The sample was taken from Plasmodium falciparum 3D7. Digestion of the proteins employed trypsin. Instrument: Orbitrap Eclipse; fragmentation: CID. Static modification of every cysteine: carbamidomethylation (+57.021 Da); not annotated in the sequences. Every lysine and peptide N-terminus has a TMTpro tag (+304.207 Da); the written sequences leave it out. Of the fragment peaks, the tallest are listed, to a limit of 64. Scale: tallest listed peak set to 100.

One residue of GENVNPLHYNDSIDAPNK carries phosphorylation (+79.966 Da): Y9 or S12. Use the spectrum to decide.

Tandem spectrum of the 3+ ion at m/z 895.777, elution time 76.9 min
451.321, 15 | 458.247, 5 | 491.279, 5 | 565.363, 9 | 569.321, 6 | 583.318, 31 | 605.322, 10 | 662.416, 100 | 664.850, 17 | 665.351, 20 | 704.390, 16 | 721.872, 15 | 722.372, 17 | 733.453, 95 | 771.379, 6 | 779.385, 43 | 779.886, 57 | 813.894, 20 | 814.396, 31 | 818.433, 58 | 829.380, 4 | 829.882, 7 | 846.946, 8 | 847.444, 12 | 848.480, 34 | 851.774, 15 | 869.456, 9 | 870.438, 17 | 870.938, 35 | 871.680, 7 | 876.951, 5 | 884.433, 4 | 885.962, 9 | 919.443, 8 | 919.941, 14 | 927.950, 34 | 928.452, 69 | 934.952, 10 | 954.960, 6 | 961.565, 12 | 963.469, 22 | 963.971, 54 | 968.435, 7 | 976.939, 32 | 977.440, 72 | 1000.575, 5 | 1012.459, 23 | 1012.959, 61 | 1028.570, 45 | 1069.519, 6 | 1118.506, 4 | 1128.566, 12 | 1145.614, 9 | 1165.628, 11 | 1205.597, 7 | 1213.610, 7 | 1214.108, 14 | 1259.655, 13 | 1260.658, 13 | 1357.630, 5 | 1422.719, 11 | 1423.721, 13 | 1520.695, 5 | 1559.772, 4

Looking at b9²⁺ at 664.850, b10²⁺ at 721.872 and b11²⁺ at 779.385, the match is with S12, not with Y9. The modified site is S12, giving GENVNPLHYNDS[+79.9663]IDAPNK.

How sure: 99%
Fragment annotation:
  451.321 y1
  491.279 b2
  565.363 y2
  583.318 b8²⁺
  605.322 b3
  662.416 y3
  664.850 b9²⁺
  665.351 b9²⁺ M+1
  704.390 b4
  721.872 b10²⁺
  722.372 b10²⁺ M+1
  733.453 y4
  779.385 b11²⁺
  779.886 b11²⁺ M+1
  813.894 b12-H3PO4²⁺
  814.396 b12-H3PO4²⁺ M+1
  818.433 b5
  829.380 y11²⁺
  829.882 y11²⁺ M+1
  848.480 y5
  870.438 b13-H3PO4²⁺
  870.938 b13-H3PO4²⁺ M+1
  927.950 b14-H3PO4²⁺
  928.452 b14-H3PO4²⁺ M+1
  961.565 y6
  963.469 b15-H3PO4²⁺
  968.435 b14-NH3²⁺
  976.939 b14²⁺
  977.440 b14²⁺ M+1
  1000.575 a7
  1012.459 b15²⁺
  1028.570 b7
  1128.566 y7
  1145.614 y8-H3PO4
  1165.628 b8
  1259.655 y9-H3PO4
  1260.658 y9-H3PO4 M+1
  1357.630 y9
  1422.719 y10-H3PO4
  1423.721 y10-H3PO4 M+1
  1520.695 y10
  1559.772 y11-H3PO4